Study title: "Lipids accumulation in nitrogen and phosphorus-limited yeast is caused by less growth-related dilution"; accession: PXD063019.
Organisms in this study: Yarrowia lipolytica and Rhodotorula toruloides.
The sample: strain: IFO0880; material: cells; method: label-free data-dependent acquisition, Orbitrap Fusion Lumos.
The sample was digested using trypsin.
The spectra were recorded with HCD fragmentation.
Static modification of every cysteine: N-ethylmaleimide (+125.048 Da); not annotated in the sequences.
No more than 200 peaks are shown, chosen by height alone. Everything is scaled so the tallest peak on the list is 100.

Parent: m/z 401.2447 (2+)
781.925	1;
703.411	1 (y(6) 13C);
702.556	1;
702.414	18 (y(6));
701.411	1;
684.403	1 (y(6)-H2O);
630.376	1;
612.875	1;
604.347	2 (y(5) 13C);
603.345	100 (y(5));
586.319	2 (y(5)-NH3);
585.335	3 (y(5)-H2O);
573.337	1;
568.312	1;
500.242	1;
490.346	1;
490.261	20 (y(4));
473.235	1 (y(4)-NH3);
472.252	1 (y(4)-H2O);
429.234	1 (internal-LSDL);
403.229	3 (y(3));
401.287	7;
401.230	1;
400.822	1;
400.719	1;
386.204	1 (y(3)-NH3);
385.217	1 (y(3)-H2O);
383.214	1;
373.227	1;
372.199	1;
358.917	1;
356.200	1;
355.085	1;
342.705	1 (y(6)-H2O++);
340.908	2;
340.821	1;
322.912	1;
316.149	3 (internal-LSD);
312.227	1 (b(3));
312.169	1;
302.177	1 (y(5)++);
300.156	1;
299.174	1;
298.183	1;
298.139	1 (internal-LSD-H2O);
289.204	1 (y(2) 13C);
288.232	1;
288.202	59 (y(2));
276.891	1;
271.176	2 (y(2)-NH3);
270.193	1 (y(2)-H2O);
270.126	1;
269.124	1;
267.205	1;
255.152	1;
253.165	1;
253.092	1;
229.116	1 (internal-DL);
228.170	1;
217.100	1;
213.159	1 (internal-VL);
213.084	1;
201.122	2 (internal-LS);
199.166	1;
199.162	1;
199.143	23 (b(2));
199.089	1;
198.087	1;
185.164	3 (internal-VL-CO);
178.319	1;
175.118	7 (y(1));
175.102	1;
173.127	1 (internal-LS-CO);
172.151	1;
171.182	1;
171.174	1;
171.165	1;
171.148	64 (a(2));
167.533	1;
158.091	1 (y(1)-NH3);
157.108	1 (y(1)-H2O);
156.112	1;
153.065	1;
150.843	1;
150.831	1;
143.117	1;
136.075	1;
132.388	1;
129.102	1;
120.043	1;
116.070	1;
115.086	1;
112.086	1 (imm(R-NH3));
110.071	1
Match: VVLSDLR (firm, 99%)
Mods: none | Calculated mass: 800.4756 Da | Error: -0.9 ppm | Bonds covered: 6 of 6 | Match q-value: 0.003 | Order not shown by the fragments: none